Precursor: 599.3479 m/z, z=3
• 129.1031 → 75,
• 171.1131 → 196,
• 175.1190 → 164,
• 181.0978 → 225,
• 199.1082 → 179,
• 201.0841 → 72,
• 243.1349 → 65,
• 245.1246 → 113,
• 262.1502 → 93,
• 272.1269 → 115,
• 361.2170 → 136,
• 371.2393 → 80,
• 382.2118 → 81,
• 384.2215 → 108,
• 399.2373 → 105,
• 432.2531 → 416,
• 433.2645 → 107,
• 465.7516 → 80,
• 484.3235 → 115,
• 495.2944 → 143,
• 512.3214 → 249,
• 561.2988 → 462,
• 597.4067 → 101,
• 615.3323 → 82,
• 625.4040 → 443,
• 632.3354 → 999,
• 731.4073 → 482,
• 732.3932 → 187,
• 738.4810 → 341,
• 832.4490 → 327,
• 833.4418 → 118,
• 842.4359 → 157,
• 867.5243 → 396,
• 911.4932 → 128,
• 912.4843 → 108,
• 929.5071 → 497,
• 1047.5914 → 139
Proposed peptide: KGNVILLEPTVAEAVSR
Chance of being right: 0.99
Other candidates: none found
PTMs: none
Chemical formula: C79H138N22O25
Calculated mass: 1795.0203 Da
Intensity explained: 86%
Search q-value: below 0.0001
From protein: Arginine--tRNA ligase (argS, Q04I94)
Order taken from the database: K1-V4
Assigned peaks:
mz,ion
171.1131,VA internal
175.1190,y1
181.0978,PT-18 internal
199.1082,PT internal
243.1349,LE internal
245.1246,y2-17
262.1502,y2
361.2170,y3
371.2393,a4
382.2118,b4-17
384.2215,GNVI internal
399.2373,b4
432.2531,y4
484.3235,a5
495.2944,b5-17
512.3214,b5
561.2988,y5
597.4067,a6
625.4040,b6
632.3354,y6
731.4073,y7
738.4810,b7
832.4490,y8
867.5243,b8
911.4932,y9-18
912.4843,y9-17
929.5071,y9

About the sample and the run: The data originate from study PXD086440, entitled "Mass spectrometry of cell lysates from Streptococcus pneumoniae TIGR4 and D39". Species listed for the study: Streptococcus pneumoniae TIGR4 and Streptococcus pneumoniae D39. Recorded for this sample: strain: D39; genotype: wild type; material: cell lysate; extract: size-exclusion fractions 4-5, >10 kDa, SDS-PAGE band. Proteolytic enzyme: trypsin. Measured on Q Exactive HF.